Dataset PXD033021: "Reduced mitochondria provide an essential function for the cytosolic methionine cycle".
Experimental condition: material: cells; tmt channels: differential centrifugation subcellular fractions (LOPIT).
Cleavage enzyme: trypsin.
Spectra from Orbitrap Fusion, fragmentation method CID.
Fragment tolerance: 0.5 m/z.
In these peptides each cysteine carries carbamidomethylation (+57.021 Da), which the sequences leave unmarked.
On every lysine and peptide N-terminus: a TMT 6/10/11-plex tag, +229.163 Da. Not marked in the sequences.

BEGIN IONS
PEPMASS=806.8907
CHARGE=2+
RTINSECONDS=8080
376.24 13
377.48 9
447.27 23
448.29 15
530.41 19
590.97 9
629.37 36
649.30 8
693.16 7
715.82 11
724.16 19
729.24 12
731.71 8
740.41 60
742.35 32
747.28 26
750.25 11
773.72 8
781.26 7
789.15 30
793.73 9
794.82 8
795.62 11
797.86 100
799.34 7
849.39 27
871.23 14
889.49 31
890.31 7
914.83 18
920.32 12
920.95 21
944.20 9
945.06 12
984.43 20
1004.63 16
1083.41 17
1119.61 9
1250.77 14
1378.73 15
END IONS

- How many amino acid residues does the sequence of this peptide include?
  A total of 12 residues.

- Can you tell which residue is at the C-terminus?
  Residue: aspartate (D).

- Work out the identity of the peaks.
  {"b3+": 530.41, "b4+": 629.37, "y6+": 724.16, "b5+": 742.35, "precursor-H2O++": 797.86, "y7+": 871.23, "b6+": 889.49, "b6+ 13C": 890.31, "y8+": 984.43, "b7+": 1004.63, "y9+": 1083.41, "b8+": 1119.61, "b9+": 1250.77, "b10+": 1378.73}

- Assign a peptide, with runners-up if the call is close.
  NSVVLFDDMQTD, probability 0.99